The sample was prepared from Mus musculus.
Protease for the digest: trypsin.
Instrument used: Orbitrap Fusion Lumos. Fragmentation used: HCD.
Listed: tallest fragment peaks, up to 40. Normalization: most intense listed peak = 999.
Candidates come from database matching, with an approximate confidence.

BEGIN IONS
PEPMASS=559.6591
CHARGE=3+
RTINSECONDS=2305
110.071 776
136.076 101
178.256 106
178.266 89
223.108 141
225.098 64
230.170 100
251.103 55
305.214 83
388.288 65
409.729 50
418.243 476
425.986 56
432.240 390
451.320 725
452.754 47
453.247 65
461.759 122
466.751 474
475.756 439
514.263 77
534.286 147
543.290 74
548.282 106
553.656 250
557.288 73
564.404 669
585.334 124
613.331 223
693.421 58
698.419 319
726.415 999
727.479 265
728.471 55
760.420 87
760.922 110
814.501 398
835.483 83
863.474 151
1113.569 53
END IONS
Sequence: IDREVLHSYLK[+304.2071] [secure]
Modified residues: a TMTpro tag on K11
Monoisotopic mass: 1675.9582 Da
Share of listed intensity explained: 77%
Precursor neutral mass: 1675.955 Da
Order taken from the database: I1-E4
Peak annotations: 451.320 y1; 564.404 y2; 814.501 y4; 514.263 b4; 613.331 b5; 726.415 b6; 863.474 b7; 432.240 b7(2+); 475.756 b8(2+); 1113.569 b9; 557.288 b9(2+); 466.751 b8-H2O(2+); 548.282 b9-H2O(2+); 585.334 a5; 698.419 a6; 835.483 a7; 553.656 prec-H2O(3+); 223.108 int SY-CO; 225.098 int HS; 251.103 int SY; 110.071 Imm-H; 136.076 Imm-Y; 305.214 intact tag